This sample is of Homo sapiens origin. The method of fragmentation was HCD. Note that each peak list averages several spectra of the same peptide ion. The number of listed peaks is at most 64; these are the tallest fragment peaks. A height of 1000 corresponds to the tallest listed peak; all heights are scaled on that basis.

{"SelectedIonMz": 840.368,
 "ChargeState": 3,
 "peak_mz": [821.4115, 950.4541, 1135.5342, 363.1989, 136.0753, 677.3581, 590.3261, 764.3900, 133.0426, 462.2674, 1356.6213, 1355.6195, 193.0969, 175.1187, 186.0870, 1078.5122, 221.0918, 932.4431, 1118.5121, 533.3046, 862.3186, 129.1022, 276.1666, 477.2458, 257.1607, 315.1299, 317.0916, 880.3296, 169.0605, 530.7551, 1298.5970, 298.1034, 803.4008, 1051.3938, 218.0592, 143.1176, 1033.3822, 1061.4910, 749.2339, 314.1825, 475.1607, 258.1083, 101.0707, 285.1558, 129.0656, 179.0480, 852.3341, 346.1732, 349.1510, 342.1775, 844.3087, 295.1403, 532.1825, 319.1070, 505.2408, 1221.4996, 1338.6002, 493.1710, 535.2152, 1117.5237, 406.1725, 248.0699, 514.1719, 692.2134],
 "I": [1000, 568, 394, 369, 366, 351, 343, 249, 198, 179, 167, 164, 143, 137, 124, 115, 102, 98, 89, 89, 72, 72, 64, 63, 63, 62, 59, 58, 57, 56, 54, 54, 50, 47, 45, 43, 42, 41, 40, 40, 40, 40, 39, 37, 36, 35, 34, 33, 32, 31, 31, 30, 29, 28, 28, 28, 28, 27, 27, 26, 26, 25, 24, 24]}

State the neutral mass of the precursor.
Subtract 1.00728 from the m/z and multiply the result by 3: 2518.082 Da.

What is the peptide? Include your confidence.
SSC[Carbamidomethyl]GTGC[Carbamidomethyl]GIGGGIGYGQEGSSGAVSTR
Assignment confidence: 0.99

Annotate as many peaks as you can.
| m/z | ion |
|---|---|
| 101.0707 | imm Q |
| 129.0656 | internal GA |
| 133.0426 | imm C(cam) |
| 136.0753 | imm Y |
| 175.1187 | y1 |
| 186.0870 | internal GQ |
| 193.0969 | internal GY-CO |
| 218.0592 | internal C[Carbamidomethyl]G |
| 221.0918 | internal GY |
| 248.0699 | internal SC[Carbamidomethyl] |
| 258.1083 | internal QE |
| 276.1666 | y2 |
| 285.1558 | internal GIGG |
| 315.1299 | internal GQE |
| 317.0916 | b3-H2O |
| 319.1070 | internal C[Carbamidomethyl]GT |
| 346.1732 | y3-NH3 |
| 349.1510 | internal YGQ |
| 363.1989 | y3 |
| 406.1725 | internal GYGQ |
| 462.2674 | y4 |
| 475.1607 | b5-H2O |
| 493.1710 | b5 |
| 530.7551 | y11-H2O²⁺ |
| 532.1825 | b6-H2O |
| 533.3046 | y5 |
| 590.3261 | y6 |
| 677.3581 | y7 |
| 692.2134 | b7-H2O |
| 749.2339 | b8-H2O |
| 764.3900 | y8 |
| 803.4008 | y9-H2O |
| 821.4115 | y9 |
| 852.3341 | a9 |
| 862.3186 | b9-H2O |
| 880.3296 | b9 |
| 932.4431 | y10-H2O |
| 950.4541 | y10 |
| 1033.3822 | b12-H2O |
| 1051.3938 | b12 |
| 1061.4910 | y11-NH3 |
| 1078.5122 | y11 |
| 1117.5237 | y12-H2O |
| 1118.5121 | y12-NH3 |
| 1135.5342 | y12 |
| 1221.4996 | b14 |
| 1298.5970 | y13 |
| 1338.6002 | y14-NH3 |
| 1355.6195 | y14 |
| 1356.6213 | y14 isotope |

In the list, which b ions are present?
b5, b9, b12 and b14.

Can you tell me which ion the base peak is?
The peak at m/z 821.4115 comes from y9, that is, the last 9 residues (GSSGAVSTR), charge 1+.

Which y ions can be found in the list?
y1, y2, y3, y4, y5, y6, y7, y8, y9, y10, y11, y12, y13 and y14.